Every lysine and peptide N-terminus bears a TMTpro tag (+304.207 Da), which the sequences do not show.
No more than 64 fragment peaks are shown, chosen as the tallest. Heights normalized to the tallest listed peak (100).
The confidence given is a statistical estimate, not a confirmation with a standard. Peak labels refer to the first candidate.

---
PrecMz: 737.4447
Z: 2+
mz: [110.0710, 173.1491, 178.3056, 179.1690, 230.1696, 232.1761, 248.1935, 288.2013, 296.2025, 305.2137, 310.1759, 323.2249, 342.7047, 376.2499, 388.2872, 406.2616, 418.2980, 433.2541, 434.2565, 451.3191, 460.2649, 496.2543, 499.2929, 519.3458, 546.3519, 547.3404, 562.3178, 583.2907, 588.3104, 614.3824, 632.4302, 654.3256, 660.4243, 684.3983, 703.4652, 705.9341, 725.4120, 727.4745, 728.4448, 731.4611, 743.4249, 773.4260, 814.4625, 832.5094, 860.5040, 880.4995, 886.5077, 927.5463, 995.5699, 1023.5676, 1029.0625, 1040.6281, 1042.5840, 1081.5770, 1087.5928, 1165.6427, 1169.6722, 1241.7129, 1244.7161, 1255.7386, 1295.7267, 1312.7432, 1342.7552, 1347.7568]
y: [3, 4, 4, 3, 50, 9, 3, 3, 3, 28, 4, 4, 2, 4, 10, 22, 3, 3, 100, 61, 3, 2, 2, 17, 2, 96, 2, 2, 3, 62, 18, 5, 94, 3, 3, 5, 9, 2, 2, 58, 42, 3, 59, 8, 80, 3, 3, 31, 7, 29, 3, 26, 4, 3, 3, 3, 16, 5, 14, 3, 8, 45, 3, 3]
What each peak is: tag ion at 305.2137 | a1 at 406.2616 | b1 at 434.2565 | y1 at 451.3191 | a2 at 519.3458 | b2 at 547.3404 | y2 at 614.3824 | a3 at 632.4302 | b3 at 660.4243 | a4 at 703.4652 | y3-H2O at 725.4120 | precursor-H2O 2+ at 728.4448 | b4 at 731.4611 | y3 at 743.4249 | y4 at 814.4625 | a5 at 832.5094 | b5 at 860.5040 | y5 at 927.5463 | a6 at 995.5699 | b6 at 1023.5676 | y6 at 1040.6281
Proposed peptide: ELLAEYK (high, 99%)
PTMs: only the fixed ones | Elemental formula: C56[13C]14H114N10[15N]4O19 | Calculated monoisotopic mass: 1472.8736 Da | Mass error: +0.9 ppm | Matched intensity: 76% | Bond coverage: 6 of 6 | Species: Mus musculus

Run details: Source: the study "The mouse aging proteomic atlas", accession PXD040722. Derived from Mus musculus. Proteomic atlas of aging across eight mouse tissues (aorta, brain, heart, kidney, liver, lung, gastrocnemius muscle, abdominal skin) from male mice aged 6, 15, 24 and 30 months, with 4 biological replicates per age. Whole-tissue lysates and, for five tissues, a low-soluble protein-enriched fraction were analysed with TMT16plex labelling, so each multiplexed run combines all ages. Recorded for this sample: strain: C57BL/6J; genotype: wild type; mixed in run: ages 6, 15, 24 and 30 months. Digest: trypsin. MS/MS acquired on Orbitrap Fusion Lumos.